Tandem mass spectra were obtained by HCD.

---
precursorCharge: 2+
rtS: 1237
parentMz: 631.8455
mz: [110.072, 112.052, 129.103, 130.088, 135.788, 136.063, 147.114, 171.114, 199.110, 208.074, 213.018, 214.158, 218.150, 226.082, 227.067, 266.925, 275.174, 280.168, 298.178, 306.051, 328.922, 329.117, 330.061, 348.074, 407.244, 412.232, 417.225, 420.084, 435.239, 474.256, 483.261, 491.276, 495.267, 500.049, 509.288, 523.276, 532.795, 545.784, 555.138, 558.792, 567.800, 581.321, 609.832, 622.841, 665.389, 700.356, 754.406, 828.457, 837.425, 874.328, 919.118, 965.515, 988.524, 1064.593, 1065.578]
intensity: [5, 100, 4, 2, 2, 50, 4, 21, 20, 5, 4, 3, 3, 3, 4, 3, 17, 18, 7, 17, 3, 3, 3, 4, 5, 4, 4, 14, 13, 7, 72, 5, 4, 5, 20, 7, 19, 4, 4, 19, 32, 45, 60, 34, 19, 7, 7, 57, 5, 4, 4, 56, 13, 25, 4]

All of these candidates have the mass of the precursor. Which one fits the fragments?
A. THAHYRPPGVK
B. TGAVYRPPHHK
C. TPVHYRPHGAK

Candidate C, TPVHYRPHGAK.

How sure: near certain, 99%
Fragment matches: imm H at 110.07, y1-H2O+ at 129.10, y1-NH3+ at 130.09, y1+ at 147.11, a2+ at 171.11, b2+ at 199.11, y2+ at 218.15, y3+ at 275.17, b3-H2O+ at 280.17, b3+ at 298.18, a4+ at 407.24, y4+ at 412.23, b4-H2O+ at 417.23, b4+ at 435.24, y8++ at 483.26, y5+ at 509.29, b9++ at 523.28, y9++ at 532.80, b10++ at 558.79, y10++ at 581.32, p-H2O++ at 622.84, y6+ at 665.39, b6+ at 754.41, y7+ at 828.46, y8+ at 965.52, b8+ at 988.52, y9+ at 1064.59